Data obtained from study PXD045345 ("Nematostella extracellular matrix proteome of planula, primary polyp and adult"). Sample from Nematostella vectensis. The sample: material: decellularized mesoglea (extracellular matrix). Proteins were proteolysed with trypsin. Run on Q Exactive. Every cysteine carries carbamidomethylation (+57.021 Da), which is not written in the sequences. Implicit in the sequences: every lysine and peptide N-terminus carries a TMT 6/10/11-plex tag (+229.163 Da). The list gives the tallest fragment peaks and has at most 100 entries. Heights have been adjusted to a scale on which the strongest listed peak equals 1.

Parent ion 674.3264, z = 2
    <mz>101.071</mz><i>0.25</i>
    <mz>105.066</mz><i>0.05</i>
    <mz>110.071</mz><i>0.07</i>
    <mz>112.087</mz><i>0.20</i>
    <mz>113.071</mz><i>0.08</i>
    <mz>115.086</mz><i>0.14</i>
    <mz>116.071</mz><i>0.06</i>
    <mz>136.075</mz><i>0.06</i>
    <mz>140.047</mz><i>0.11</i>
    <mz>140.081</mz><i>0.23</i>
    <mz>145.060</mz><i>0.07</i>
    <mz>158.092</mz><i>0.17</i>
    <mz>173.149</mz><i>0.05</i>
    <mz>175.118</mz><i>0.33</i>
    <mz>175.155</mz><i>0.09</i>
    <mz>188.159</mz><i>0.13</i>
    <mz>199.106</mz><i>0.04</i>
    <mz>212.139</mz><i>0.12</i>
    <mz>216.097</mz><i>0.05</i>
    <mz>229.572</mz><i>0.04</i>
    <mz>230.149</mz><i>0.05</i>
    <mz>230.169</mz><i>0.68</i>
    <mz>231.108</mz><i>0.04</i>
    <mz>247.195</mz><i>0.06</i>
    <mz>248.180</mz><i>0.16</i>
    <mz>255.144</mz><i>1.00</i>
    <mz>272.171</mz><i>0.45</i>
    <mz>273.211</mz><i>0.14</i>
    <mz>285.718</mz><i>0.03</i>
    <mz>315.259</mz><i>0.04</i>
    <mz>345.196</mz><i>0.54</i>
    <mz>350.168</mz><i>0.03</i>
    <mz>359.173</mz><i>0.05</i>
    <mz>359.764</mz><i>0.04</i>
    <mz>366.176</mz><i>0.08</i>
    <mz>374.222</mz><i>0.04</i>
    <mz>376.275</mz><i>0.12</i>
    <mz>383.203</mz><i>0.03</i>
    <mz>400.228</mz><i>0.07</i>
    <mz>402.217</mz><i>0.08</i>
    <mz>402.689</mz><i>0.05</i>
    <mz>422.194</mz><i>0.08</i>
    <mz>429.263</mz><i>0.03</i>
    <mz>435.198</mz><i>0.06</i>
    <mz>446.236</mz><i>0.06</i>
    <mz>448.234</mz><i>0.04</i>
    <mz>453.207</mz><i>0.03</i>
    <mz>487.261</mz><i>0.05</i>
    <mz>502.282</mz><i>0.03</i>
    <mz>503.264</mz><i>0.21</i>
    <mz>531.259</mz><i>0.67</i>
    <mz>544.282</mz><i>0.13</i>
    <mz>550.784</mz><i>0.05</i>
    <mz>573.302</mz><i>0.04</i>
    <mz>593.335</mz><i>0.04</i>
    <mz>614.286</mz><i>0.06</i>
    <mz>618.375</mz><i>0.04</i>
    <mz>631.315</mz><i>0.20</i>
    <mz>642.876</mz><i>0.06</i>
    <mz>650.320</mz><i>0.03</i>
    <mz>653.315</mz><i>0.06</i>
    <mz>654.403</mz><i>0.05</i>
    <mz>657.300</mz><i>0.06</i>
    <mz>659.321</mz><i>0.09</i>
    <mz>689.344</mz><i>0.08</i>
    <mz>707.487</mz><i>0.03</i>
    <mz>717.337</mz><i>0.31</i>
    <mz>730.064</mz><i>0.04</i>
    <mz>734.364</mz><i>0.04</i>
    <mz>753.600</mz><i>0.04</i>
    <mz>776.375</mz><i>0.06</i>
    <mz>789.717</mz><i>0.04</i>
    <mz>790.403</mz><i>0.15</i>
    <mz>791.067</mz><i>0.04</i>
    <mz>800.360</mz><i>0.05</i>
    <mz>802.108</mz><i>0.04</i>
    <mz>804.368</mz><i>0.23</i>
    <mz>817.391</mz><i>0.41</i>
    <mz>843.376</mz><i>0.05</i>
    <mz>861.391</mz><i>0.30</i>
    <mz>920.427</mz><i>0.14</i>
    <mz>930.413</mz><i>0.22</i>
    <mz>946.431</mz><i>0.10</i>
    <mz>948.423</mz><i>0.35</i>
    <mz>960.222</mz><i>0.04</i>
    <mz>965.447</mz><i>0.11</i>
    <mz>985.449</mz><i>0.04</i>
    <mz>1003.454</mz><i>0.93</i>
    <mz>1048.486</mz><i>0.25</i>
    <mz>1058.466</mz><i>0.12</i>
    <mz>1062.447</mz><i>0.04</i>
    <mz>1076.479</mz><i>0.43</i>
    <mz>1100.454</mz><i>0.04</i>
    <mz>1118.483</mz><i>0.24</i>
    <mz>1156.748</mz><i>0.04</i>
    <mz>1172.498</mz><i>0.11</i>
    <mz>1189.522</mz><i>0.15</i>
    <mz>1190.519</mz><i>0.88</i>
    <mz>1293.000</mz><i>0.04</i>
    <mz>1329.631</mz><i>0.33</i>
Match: DGEWSGSQPR
Confidence in the match: 99%
Mods: only the fixed ones
Calculated mass: 1346.6418 Da
Mass error: -2.6 ppm
Share of listed intensity explained: 63%
Bonds covered: 9 of 9
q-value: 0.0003
Source protein: Sushi domain-containing protein (NEMVEDRAFT_v1g152707, A7TAS3)
Location: 38-47
Precursor neutral mass: 1346.638 Da
Interpreted peaks: 175.118 is y1+ | 272.171 is y2+ | 400.228 is y3+ | 487.261 is y4+ | 544.282 is y5+ | 631.315 is y6+ | 817.391 is y7+ | 946.431 is y8+ | 1003.454 is y9+ | 345.196 is b1+ | 402.217 is b2+ | 531.259 is b3+ | 717.337 is b4+ | 804.368 is b5+ | 861.391 is b6+ | 948.423 is b7+ | 1076.479 is b8+ | 158.092 is y1-NH3+ | 255.144 is y2-NH3+ | 383.203 is y3-NH3+ | 614.286 is y6-NH3+ | 800.360 is y7-NH3+ | 985.449 is y9-H2O+ | 843.376 is b6-H2O+ | 930.413 is b7-H2O+ | 1058.466 is b8-H2O+ | 374.222 is a2+ | 503.264 is a3+ | 689.344 is a4+ | 776.375 is a5+ | 920.427 is a7+ | 1048.486 is a8+ | 145.060 is int SG | 216.097 is int SQ | 101.071 is Q immonium | 112.087 is R-NH3 immonium | 230.169 is cleaved tag